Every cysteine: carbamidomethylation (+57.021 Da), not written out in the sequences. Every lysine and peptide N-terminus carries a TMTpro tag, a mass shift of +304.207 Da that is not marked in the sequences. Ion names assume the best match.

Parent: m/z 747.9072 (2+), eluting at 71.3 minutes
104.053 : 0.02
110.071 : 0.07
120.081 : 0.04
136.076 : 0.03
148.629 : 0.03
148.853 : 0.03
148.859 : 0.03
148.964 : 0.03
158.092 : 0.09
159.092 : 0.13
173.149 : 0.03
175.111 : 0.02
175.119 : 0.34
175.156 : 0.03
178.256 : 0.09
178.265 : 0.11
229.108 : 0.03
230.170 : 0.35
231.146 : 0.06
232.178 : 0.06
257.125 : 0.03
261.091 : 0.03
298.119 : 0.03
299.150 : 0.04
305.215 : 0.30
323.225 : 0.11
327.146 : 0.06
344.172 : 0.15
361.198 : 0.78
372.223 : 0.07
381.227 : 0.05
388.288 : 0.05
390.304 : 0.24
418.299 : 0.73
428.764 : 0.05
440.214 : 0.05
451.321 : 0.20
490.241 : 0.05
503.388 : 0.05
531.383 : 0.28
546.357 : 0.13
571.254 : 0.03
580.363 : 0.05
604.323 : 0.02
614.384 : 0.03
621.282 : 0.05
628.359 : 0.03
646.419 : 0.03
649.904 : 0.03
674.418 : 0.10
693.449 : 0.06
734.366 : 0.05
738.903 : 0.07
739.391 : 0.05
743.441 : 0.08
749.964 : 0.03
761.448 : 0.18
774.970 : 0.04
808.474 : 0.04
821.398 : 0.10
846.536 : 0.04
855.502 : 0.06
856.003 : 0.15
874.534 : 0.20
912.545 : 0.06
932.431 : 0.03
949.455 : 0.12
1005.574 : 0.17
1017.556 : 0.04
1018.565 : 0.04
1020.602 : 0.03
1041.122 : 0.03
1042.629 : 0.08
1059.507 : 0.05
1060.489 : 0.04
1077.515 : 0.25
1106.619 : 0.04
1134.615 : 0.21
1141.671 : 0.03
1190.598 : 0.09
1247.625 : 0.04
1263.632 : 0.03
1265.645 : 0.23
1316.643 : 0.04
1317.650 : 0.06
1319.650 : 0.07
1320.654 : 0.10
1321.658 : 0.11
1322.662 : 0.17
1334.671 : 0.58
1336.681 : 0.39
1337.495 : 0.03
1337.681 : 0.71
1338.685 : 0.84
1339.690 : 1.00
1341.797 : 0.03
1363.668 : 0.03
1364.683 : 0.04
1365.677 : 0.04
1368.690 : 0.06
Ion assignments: 104.053 imm(M), 158.092 y1-17, 159.092 imm(W), 175.119 y1, 305.215 intact tag, 344.172 y2-17, 361.198 y2, 390.304 a1, 418.299 b1, 490.241 y3, 546.357 b2, 621.282 y4, 646.419 a3, 674.418 b3, 734.366 y5, 738.903 precursor-18^2, 739.391 precursor-17^2, 743.441 b4-18, 761.448 b4, 821.398 y6, 846.536 a5, 874.534 b5, 932.431 y7-17, 949.455 y7, 1005.574 b6, 1059.507 y8-18, 1060.489 y8-17, 1077.515 y8, 1106.619 a7, 1134.615 b7
Best hit: LQQSLMEWR, 99%
Modifications: only the fixed ones
Calculated mass: 1493.7985 Da
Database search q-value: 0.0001
Protein's organism: Mus musculus
Precursor neutral mass: 1493.800 Da

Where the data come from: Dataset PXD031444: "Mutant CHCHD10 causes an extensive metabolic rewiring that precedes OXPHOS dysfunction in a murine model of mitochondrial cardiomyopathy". The sample derives from Mus musculus. Sample conditions: material: heart. Protein cleavage by trypsin. Fragmentation was carried out by HCD, with Orbitrap Fusion Lumos as the instrument.